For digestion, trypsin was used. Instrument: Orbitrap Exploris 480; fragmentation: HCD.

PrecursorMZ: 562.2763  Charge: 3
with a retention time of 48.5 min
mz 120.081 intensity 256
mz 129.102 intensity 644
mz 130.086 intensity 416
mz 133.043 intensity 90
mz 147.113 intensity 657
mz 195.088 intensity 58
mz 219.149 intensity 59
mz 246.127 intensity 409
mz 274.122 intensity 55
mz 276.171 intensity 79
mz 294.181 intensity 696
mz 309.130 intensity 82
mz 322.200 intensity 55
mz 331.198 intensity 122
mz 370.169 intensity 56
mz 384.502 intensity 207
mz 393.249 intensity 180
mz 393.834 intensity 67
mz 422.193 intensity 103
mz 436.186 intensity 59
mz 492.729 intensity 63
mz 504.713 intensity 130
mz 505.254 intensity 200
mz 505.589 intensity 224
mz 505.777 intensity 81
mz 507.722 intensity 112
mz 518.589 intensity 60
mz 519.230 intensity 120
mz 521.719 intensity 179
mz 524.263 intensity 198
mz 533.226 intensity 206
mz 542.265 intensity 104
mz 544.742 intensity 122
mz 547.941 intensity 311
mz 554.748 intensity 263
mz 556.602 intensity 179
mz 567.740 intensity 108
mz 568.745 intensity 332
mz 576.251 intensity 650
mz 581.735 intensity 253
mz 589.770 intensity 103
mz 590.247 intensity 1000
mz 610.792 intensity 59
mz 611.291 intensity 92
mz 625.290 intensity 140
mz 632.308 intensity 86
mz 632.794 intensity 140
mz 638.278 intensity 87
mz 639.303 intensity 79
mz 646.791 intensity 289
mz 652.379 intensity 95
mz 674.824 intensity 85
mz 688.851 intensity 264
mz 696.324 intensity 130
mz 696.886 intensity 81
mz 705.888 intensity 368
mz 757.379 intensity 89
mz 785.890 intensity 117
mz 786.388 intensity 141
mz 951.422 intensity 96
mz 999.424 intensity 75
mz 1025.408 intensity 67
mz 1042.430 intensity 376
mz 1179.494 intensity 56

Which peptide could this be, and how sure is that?
(carb)-AGHLRC(cam)SGC(cam)HIVFK, strong

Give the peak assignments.
147.113 → y1
294.181 → y2
393.249 → y3
322.200 → y5^2+
632.308 → y10^2+
688.851 → y11^2+
757.379 → y12^2+
505.254 → y12^3+
785.890 → y13^2+
524.263 → y13^3+
309.130 → b3
1042.430 → b9
521.719 → b9^2+
1179.494 → b10
590.247 → b10^2+
646.791 → b11^2+
696.324 → b12^2+
129.102 → y1-H2O
130.086 → y1-NH3
276.171 → y2-H2O
1025.408 → b9-NH3
581.735 → b10-NH3^2+
638.278 → b11-NH3^2+
556.602 → parent-NH3^3+
195.088 → internal GH
120.081 → imm F
133.043 → imm C(cam)
505.589 → y12^3+ isotope
786.388 → y13^2+ isotope